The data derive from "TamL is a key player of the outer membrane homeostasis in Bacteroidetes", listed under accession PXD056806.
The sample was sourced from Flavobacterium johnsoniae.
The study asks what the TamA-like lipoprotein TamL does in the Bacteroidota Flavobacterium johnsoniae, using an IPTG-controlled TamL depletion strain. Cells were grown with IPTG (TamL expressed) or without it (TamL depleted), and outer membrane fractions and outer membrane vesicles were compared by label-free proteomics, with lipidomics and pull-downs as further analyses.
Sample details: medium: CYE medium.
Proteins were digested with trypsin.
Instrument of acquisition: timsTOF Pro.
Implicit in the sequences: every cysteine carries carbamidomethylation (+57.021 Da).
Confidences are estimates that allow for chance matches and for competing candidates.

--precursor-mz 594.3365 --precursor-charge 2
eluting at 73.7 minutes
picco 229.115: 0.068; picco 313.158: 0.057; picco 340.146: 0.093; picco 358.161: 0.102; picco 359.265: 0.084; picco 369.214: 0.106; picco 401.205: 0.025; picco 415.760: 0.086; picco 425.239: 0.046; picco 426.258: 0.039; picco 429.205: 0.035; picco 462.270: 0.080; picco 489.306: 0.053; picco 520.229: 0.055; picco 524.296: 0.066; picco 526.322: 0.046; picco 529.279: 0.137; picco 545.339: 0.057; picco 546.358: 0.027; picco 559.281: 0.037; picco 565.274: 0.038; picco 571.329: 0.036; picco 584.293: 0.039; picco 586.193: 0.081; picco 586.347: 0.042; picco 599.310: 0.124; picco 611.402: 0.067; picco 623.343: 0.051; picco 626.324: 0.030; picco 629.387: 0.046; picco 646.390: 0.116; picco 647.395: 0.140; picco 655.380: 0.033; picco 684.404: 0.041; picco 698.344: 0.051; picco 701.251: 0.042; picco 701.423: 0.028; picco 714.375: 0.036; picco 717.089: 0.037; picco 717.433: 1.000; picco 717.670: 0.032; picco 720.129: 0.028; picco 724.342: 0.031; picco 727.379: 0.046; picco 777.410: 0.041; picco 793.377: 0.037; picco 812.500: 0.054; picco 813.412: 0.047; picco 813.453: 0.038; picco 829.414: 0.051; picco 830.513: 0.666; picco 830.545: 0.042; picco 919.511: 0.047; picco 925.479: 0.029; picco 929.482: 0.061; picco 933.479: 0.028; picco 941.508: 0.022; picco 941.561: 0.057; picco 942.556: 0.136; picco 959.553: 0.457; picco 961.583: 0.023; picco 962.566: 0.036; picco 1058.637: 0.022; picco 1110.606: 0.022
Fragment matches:
- 717.433: y6
- 830.513: y7
- 959.553: y8
- 646.390: y5
- 358.161: b3
- 340.146: b3-H2O
- 415.760: y7++
- 359.265: y3
- 229.115: b2
- 545.339: y4
- 941.561: y8-H2O
- 812.500: y7-H2O
- 829.414: b7
- 1058.637: y9
Peptide call: EVEIATWLVK, very high
Elemental formula: C56H90N12O16
Precursor error: -1.1 ppm
Explained intensity: 54%
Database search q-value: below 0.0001
Measured neutral mass: 1186.658 Da